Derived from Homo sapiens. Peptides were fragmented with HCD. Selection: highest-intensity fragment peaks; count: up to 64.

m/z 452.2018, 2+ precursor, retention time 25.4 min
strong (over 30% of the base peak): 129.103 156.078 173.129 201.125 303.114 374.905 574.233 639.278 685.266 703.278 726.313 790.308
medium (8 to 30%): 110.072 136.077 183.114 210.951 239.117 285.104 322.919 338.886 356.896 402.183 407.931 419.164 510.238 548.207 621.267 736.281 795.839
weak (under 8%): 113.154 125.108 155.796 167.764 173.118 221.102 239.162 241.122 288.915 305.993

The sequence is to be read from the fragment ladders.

From precursor m/z 452.2018 and charge 2+, the neutral mass comes to 902.389 Da.

y series, C-terminal end first, starting from the mass of water plus a proton (19.018):
y1 156.078: +137.060 = H
y2 303.114: +147.036 = M(+15.99)
y3 402.183: +99.069 = V
y5 574.233: +172.050 = a mass that would fit D + G
y6 703.278: +129.045 = E
y7 790.308: +87.030 = S
From the final y ion to the whole peptide (MH+): 113.09 = L/I

Together the steps give LSE<172.050>VM[Oxidation]H, with each open stretch written as its mass. Any L could be I.

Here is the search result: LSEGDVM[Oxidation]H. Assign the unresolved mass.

Gap 172.050 -> GD (172.048)
Whole peptide: calculated 902.380 Da, measured 902.389.

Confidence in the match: confident
Peak identities: {"H immonium": 110.07, "y1": 156.08, "a2": 173.13, "b2-H2O": 183.11, "b2": 201.13, "y2-CH4SO": 239.12, "y2-H2O": 285.10, "y2": 303.11, "y3": 402.18, "GDVM[Oxidation] internal": 419.16, "y5-CH4SO": 510.24, "y5": 574.23, "y6-CH4SO": 639.28, "y6-H2O": 685.27, "y6": 703.28, "y7-CH4SO": 726.31, "y7": 790.31}